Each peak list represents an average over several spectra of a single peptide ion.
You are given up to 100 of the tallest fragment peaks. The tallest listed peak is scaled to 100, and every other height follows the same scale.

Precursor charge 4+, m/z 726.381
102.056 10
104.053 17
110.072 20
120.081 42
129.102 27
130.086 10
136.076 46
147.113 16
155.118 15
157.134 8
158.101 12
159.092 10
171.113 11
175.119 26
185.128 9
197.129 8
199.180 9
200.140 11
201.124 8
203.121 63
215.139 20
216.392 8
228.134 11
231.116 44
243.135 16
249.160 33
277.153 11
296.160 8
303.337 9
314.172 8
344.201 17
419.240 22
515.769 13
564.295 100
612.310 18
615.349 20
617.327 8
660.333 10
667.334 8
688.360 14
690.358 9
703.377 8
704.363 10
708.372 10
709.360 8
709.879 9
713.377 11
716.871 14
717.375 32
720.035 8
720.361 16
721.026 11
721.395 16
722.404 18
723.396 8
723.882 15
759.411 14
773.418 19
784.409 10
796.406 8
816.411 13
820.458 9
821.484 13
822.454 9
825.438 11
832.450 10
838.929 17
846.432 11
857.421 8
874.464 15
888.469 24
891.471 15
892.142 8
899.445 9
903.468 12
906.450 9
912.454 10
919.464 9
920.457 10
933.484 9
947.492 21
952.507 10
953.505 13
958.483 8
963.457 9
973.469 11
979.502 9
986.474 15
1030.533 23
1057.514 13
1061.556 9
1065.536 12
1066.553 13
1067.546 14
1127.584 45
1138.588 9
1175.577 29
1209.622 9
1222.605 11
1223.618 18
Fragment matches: 147.113 [y1 +K] | 615.349 [y6] | 933.484 [y9 +GFN] | 1030.533 [y10 +P] | 515.769 [y10++] | 1127.584 [y11 +P] | 564.295 [y11++] | 1223.618 [y23++] | 891.471 [y25+++ +LI] | 231.116 [b2 +MV] | 344.201 [b3 +L] | 838.929 [b15++] | 888.469 [b16++ +V] | 919.464 [b26+++] | 129.102 [y1-H2O] | 130.086 [y1-NH3] | 1209.622 [y12-NH3] | 203.121 [a2] | 102.056 [immonium E] | 104.053 [immonium M] | 110.072 [immonium H] | 120.081 [immonium F]
Top candidate: MVLIDVFKEAQHAGHVPPGFNPAQATK
How sure: fairly high, 90%
Modified residues: none
Order taken from the database: M1-V2, D5-H15, G19-N21, P22-T26

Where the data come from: The sample was sourced from Escherichia coli. Tandem mass spectra were obtained by HCD.